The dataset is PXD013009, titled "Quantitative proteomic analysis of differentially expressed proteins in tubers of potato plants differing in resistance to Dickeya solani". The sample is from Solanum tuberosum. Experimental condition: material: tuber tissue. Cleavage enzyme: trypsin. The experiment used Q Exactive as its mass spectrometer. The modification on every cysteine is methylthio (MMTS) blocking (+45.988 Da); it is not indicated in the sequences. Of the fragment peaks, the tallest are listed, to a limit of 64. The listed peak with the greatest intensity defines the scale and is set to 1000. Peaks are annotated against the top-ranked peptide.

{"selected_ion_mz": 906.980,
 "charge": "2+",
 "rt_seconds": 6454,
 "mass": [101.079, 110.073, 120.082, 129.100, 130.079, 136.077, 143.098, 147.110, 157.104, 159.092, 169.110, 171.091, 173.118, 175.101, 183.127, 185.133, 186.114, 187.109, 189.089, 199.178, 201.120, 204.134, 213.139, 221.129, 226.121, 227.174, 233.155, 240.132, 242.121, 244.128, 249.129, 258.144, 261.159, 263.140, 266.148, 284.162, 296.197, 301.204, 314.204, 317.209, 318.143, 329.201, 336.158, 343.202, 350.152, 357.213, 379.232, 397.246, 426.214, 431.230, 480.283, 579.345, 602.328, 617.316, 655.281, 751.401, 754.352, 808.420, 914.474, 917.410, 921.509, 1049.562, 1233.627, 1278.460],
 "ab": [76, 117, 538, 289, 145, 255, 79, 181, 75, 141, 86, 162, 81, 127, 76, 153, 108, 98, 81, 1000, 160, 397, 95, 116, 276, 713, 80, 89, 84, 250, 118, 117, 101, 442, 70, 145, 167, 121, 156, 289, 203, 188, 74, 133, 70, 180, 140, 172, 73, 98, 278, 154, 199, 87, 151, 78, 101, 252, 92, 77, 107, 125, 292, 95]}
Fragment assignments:
y1-H2O: 129.100
imm Y: 136.077
y1: 147.110
imm W: 159.092
y2-NH3: 187.109
a2: 199.178
y2: 204.134
b2: 227.174
b3-H2O: 296.197
b3: 314.204
b4-H2O: 397.246
y4: 480.283
y5: 579.345
y7: 751.401
y8: 808.420
y9: 921.509
y11: 1049.562
Plausible peptides:
1. IISTYWGALGGDVYLGK (prob. 99%)
Cleavages seen: 10 of 16
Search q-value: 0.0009
Measured neutral mass: 1811.945 Da
Order taken from the database: T4-W6, G7-A8, G11-D12, Y14-L15